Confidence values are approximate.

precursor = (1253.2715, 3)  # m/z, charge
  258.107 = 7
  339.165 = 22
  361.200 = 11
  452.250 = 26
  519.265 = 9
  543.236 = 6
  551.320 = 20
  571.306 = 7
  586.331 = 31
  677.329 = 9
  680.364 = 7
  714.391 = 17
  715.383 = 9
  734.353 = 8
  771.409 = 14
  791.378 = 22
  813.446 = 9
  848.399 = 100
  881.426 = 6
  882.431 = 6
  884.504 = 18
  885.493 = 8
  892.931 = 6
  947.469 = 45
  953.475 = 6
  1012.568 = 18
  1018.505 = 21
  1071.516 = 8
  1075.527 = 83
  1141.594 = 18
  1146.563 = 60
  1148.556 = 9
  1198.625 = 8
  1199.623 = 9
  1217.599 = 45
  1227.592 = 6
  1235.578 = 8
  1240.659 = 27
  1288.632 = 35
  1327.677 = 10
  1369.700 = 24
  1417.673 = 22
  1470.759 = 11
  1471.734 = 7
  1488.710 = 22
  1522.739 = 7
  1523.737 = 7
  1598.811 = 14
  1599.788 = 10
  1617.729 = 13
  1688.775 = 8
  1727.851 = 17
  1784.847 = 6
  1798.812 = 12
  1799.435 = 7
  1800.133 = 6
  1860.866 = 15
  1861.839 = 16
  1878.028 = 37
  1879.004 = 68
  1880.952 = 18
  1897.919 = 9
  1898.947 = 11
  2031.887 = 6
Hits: {"AGPERFLLQEVETQEGLGDAEAEAAAGAVGGGGTSAWR": 0.99}
Chemical formula: C160H249N47O58
Bonds covered: 26 of 37
Taxon: Homo sapiens
Measured neutral mass: 3756.793 Da
Order taken from the database: A1-L7, G18-D19, A20-E21, G33-T34, S35-A36, W37-R38
Annotation: {"y2": 361.200, "y4": 519.265, "y6": 677.329, "y7": 734.353, "y8": 791.378, "y9": 848.399, "y10": 947.469, "y11": 1018.505, "y12": 1075.527, "y13": 1146.563, "y14": 1217.599, "y15": 1288.632, "y16": 1417.673, "y17": 1488.710, "y19": 1688.775, "y21": 1860.866, "b7": 771.409, "b8": 884.504, "b9": 1012.568, "b10": 1141.594, "b10++": 571.306, "b11": 1240.659, "b12": 1369.700, "b13": 1470.759, "b14": 1598.811, "b15": 1727.851, "b16": 1784.847, "b16++": 892.931, "b23++": 1235.578, "b17-NH3": 1880.952, "int(QE)": 258.107}

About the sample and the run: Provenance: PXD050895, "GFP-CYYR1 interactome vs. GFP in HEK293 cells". Species: Homo sapiens. The protein sample was treated with trypsin for digestion. Instrument: Q Exactive HF-X, HCD.